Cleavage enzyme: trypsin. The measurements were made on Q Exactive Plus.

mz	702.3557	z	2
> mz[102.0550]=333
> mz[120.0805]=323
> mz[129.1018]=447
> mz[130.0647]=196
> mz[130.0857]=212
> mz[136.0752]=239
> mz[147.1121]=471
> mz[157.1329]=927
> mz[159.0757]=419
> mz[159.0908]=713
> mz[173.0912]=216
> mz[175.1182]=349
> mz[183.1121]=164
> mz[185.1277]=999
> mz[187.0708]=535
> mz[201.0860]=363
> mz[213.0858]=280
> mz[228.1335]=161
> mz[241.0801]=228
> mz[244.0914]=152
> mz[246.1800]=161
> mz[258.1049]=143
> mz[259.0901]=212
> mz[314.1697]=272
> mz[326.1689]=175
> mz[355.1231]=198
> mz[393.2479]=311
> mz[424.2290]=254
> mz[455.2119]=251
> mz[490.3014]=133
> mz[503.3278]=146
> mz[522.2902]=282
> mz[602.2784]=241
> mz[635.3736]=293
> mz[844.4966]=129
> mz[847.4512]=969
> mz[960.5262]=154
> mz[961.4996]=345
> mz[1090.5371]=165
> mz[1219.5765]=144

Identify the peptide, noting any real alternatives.
LAEENPDIEFVK (confident)

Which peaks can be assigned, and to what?
147.1121 [y1]; 246.1800 [y2]; 393.2479 [y3]; 522.2902 [y4]; 635.3736 [y5]; 847.4512 [y7]; 424.2290 [y7 2+]; 961.4996 [y8]; 1090.5371 [y9]; 1219.5765 [y10]; 185.1277 [b2]; 314.1697 [b3]; 129.1018 [y1-H2O]; 130.0857 [y1-NH3]; 157.1329 [a2]; 173.0912 [internal AE-CO]; 201.0860 [internal AE]; 213.0858 [internal PD]; 241.0801 [internal EE-H2O]; 244.0914 [internal EN]; 259.0901 [internal EE]; 326.1689 [internal PDI]; 455.2119 [internal PDIE]; 602.2784 [internal PDIEF]; 102.0550 [imm. E]; 120.0805 [imm. F]

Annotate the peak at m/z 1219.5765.
m/z 1219.5765, ion y10, the last 10 residues (EENPDIEFVK), charge 1+.

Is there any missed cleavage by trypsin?
None present.